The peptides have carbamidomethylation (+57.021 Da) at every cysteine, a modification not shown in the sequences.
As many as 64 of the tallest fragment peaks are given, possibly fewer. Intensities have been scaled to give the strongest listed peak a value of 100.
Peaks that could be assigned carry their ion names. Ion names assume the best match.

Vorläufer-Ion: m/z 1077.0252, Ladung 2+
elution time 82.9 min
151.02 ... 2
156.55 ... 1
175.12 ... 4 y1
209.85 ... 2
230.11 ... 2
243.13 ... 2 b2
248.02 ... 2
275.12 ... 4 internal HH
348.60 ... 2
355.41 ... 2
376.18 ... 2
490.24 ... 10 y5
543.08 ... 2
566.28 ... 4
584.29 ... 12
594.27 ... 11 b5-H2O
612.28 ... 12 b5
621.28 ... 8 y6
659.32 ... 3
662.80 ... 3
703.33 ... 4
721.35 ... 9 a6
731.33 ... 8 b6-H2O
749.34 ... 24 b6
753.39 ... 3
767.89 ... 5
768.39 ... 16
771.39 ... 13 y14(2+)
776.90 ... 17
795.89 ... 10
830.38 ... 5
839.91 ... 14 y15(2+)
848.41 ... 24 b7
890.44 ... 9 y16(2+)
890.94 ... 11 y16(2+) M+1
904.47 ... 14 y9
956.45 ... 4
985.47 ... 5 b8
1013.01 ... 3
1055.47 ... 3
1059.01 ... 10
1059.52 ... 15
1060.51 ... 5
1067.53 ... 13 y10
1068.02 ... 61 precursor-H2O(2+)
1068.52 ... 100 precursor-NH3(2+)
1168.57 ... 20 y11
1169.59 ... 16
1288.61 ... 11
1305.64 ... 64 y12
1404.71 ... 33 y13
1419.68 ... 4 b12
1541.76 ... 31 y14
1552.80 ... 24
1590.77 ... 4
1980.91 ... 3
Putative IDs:
  ELMTHHVHTYGLIMGGSNR (secure)
Modified residues: none
Elemental formula: C92H145N29O27S2
Monoisotopic mass: 2152.0306 Da
Error: +2.4 ppm
Intensity explained: 72%
Cleavages seen: 13 of 18
Protein: ATP-dependent RNA helicase DDX18 (DDX18, Q9NVP1)
Position in protein: 273-291
Neutral mass: 2152.036 Da
Order taken from the database: E1-L2, G11-L12, G15-N18

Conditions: The analysed material came from Homo sapiens. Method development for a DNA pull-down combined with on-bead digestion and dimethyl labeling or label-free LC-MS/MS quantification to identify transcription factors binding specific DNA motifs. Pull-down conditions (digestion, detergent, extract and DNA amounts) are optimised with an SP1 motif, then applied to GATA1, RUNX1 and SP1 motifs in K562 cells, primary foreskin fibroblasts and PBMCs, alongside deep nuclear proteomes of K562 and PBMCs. The digestion used trypsin. MS2 fragmentation method: HCD.